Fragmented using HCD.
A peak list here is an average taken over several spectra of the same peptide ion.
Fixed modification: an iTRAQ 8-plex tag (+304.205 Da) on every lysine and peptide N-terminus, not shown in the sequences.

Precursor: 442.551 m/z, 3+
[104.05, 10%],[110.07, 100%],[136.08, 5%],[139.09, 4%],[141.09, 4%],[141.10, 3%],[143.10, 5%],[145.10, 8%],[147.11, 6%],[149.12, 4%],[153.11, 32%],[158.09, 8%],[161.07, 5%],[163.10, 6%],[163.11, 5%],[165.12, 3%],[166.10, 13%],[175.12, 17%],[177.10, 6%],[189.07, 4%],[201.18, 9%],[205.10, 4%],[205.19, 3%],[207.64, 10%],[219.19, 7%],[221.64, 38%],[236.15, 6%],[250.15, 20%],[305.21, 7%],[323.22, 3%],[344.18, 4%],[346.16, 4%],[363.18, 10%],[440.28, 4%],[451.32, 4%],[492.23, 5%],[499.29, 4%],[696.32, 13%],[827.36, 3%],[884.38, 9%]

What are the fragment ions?
| m/z | ion |
|---|---|
| 175.12 | y1 |
| 363.18 | y3 |
| 492.23 | y4 |
| 696.32 | y6 |
| 827.36 | y7 |
| 884.38 | y8 |
| 221.64 | b1^2 |
| 499.29 | b2 |
| 250.15 | b2^2 |
| 344.18 | b4^2 |
| 158.09 | y1-17 |
| 346.16 | y3-17 |
| 161.07 | int GM-28 |
| 177.10 | int GF-28 |
| 189.07 | int GM |
| 205.10 | int GF |
| 104.05 | M immonium |
| 110.07 | H immonium |
| 305.21 | cleaved tag |

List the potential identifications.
{"HGMGFEGMR": "very high, 99%"}

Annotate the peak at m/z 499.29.
m/z 499.29: b2, the first 2 residues (HG), charge 1+.

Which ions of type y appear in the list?
y1, y3, y4, y6, y7 and y8.